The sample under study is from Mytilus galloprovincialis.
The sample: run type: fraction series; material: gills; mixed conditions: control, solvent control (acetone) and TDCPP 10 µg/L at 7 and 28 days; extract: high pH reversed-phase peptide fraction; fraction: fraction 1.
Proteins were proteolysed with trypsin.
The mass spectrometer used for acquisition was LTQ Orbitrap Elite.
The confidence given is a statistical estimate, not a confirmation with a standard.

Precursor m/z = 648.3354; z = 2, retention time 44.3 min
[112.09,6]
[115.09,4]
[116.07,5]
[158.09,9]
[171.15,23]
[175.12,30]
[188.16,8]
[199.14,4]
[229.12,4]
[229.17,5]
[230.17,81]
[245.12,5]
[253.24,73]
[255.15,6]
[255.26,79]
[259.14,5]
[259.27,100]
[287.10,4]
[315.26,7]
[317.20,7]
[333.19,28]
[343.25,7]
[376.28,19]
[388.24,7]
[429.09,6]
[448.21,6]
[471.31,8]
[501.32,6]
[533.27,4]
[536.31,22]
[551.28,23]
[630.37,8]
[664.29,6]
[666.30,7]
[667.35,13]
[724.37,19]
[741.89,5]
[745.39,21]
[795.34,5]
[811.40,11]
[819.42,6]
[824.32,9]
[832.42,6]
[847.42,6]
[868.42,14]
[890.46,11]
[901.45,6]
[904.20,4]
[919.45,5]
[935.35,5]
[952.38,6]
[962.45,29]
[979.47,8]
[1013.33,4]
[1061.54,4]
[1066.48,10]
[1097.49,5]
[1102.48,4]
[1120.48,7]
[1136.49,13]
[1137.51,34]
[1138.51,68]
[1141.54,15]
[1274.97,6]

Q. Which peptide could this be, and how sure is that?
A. (tmt)-SALEDSSTTR
Reliability: 0.99

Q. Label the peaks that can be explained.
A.
| m/z | ion |
|---|---|
| 175.12 | y1 +R |
| 551.28 | y5 |
| 666.30 | y6 +D |
| 795.34 | y7 +E |
| 979.47 | y9 +AL |
| 317.20 | b1 +(tmt)-S |
| 388.24 | b2 +A |
| 501.32 | b3 +L |
| 630.37 | b4 +E |
| 745.39 | b5 +D |
| 832.42 | b6 +S |
| 919.45 | b7 +S |
| 158.09 | y1-NH3 |
| 259.14 | y2-NH3 |
| 533.27 | y5-H2O |
| 962.45 | y9-NH3 |
| 901.45 | b7-H2O |
| 112.09 | imm. R-NH3 |
| 230.17 | intact tag |